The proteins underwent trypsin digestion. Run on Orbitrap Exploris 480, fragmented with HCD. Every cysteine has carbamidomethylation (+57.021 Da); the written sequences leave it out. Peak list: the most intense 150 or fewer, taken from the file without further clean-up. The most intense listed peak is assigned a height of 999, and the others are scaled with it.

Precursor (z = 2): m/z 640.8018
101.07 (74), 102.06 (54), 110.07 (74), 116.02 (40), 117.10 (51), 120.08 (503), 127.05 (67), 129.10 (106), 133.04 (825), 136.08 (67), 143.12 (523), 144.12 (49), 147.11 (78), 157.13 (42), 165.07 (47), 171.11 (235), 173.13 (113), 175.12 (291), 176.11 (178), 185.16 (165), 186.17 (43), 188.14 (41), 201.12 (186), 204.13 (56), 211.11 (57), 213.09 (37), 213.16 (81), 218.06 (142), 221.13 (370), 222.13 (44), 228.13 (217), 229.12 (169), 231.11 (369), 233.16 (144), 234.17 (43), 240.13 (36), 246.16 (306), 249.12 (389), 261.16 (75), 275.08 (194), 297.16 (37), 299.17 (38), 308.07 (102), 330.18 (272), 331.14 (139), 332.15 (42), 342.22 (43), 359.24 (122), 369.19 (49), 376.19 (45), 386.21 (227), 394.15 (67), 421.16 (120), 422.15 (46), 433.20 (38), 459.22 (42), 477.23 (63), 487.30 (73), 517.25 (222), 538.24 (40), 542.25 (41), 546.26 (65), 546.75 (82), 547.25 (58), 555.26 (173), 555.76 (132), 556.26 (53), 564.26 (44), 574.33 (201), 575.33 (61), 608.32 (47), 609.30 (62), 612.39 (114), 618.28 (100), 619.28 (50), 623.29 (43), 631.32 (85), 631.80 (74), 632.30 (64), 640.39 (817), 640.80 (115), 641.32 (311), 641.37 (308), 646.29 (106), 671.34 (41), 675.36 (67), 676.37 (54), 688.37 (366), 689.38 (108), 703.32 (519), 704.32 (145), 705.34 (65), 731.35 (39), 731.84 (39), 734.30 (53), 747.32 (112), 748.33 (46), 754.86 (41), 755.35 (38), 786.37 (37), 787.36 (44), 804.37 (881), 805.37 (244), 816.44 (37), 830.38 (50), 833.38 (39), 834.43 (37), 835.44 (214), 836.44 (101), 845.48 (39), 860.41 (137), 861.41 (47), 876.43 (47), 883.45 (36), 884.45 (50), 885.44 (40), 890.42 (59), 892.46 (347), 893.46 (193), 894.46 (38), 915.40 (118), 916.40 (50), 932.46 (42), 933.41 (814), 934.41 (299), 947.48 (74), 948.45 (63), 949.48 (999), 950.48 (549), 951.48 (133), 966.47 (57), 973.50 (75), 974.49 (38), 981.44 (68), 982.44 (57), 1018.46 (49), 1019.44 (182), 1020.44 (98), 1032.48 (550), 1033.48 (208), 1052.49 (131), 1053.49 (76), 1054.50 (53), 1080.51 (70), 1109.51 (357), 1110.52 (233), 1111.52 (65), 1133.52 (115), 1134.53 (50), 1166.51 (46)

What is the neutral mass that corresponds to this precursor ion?
Subtract 1.00728 from the m/z and multiply the result by 2: 1279.589 Da.

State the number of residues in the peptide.
It has 11 residues.

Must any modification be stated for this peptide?
No reportable modification.

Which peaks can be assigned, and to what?
- y1 +R, 175.12
- y3 +PN, 386.21
- y4 +M, 517.25
- y5 +E, 646.29
- y6 +G, 703.32
- y7 +T, 804.37
- y8 +E, 933.41
- y9 +V, 1032.48
- y10 +T, 1133.52
- b2 +FT, 249.12
- b4 +VE, 477.23
- y3-NH3, 369.19
- y8-H2O, 915.40
- b2-H2O, 231.11
- b3-H2O, 330.18
- b4-H2O, 459.22
- a2, 221.13
- Imm-E, 102.06
- Imm-F, 120.08
- a2 M+1, 222.13
- y6 M+1, 704.32
- y7 M+1, 805.37
- y8-H2O M+1, 916.40
- y8 M+1, 934.41
- y9 M+1, 1033.48
- y10 M+1, 1134.53

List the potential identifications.
FTVETGEMPNR
ID confidence: secure
Another precursor seems to contribute: GLCGGFNSQIAR, charge 2, m/z 640.31; its peaks: b2 171.11, y2 246.16, b3 331.14, y3 359.24, y4 487.30, y5 574.33, y6 688.37, y7 835.44, y8 892.46, y9 949.48, y10 1109.51